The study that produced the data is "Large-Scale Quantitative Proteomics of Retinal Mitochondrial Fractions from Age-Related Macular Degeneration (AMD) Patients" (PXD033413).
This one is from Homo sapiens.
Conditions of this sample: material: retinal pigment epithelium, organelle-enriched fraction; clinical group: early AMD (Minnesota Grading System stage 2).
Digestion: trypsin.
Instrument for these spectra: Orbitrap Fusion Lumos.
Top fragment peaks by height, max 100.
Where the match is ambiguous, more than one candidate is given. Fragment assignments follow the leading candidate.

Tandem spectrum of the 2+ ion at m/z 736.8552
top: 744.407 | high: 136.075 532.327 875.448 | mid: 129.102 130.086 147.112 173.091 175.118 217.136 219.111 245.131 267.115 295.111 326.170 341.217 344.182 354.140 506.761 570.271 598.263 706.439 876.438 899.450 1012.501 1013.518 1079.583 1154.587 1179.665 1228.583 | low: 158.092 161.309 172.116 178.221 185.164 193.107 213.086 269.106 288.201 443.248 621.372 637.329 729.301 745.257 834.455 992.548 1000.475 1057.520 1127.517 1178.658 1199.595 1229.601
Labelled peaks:
- y1, 175.118
- y4, 532.327
- y6, 744.407
- y7, 875.448
- y8, 1012.501
- y8^2, 506.761
- y9, 1127.517
- y10, 1228.583
- b2, 245.131
- b5, 598.263
- b6, 729.301
- y1-NH3, 158.092
- a2, 217.136
- a5, 570.271
- int. PD, 213.086
- int. HM, 269.106
- int. PDI, 326.170
- int. TDH, 354.140
Interpretation: MLTDHMPDILMR
Confidence: confident
PTMs: none
Molecular formula: C62H105N17O18S3
Theoretical neutral mass: 1471.6986 Da
Precursor mass error: -1.8 ppm
Matched intensity: 50%
Order not shown by the fragments: M1-L2, P7-D8, I9-M11